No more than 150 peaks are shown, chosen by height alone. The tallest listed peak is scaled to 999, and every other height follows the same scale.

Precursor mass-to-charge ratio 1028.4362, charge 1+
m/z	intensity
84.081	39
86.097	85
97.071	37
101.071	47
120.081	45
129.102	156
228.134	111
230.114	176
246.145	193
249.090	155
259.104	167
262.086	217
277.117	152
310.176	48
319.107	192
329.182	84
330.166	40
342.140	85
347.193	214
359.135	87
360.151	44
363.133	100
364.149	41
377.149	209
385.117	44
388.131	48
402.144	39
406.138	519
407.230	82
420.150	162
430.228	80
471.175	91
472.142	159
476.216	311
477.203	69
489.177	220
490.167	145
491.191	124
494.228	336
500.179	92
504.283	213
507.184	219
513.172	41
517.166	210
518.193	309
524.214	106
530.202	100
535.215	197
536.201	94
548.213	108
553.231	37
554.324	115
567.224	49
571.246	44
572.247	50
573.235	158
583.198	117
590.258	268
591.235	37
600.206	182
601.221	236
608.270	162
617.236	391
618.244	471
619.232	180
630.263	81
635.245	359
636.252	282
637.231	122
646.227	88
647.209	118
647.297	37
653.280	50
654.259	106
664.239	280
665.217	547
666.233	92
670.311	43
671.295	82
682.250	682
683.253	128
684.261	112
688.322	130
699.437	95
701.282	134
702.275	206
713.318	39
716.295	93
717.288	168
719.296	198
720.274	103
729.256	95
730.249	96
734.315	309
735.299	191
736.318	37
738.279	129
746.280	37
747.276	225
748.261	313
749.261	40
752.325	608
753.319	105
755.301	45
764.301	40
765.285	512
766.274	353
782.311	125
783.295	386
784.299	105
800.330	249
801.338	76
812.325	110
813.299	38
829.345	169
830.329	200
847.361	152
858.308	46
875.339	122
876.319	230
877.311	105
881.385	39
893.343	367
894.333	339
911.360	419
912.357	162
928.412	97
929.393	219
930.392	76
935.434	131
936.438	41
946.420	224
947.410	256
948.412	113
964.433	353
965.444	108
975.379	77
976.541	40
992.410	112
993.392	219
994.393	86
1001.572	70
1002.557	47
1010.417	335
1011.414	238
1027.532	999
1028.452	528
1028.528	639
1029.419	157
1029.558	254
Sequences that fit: {"FESGNM[Oxidation]TQV": "secure, 99%"}
Modifications: oxidation on M6 | Formula: C42H65N11O17S | Precursor mass error: +0.8 ppm | Matched intensity: 41% | Backbone bonds with an ion: 7 of 8 | Species: Homo sapiens
Explained peaks:
* 246.15 = y2
* 347.19 = y3
* 494.23 = y4
* 608.27 = y5
* 752.33 = y7
* 277.12 = b2
* 364.15 = b3
* 535.22 = b5
* 682.25 = b6
* 783.30 = b7
* 911.36 = b8
* 228.13 = y2-H2O
* 329.18 = y3-H2O
* 430.23 = y4-CH4SO
* 476.22 = y4-H2O
* 477.20 = y4-NH3
* 590.26 = y5-H2O
* 688.32 = y7-CH4SO
* 734.32 = y7-H2O
* 735.30 = y7-NH3
* 518.19 = b5-NH3
* 664.24 = b6-H2O
* 719.30 = b7-CH4SO
* 765.29 = b7-H2O
* 766.27 = b7-NH3
* 847.36 = b8-CH4SO
* 893.34 = b8-H2O
* 894.33 = b8-NH3
* 654.26 = a6
* 755.30 = a7
* 964.43 = p-CH4SO
* 1010.42 = p-H2O
* 259.10 = int. SGN
* 319.11 = int. GNM[Oxidation]
* 363.13 = int. NM[Oxidation]T
* 377.15 = int. M[Oxidation]TQ
* 406.14 = int. SGNM[Oxidation]
* 491.19 = int. NM[Oxidation]TQ
* 101.07 = Q immonium
* 120.08 = F immonium
* 683.25 = b6 13C
* 684.26 = b6 13C2
* 784.30 = b7 13C
* 912.36 = b8 13C
* 965.44 = p-CH4SO 13C
* 1011.41 = p-H2O 13C

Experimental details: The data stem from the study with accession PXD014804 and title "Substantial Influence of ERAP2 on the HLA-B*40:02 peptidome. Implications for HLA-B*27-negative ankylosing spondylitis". The sample was sourced from Homo sapiens. Experimental condition: strain: HMy2.C1R transfected with HLA-B*40:02; material: B lymphoblastoid cells; extract: HLA class I-bound peptides (W6/32 immunoaffinity, acid elution). Peptides analyzed as is, no protease digest. MS/MS on Q Exactive, fragmentation by HCD.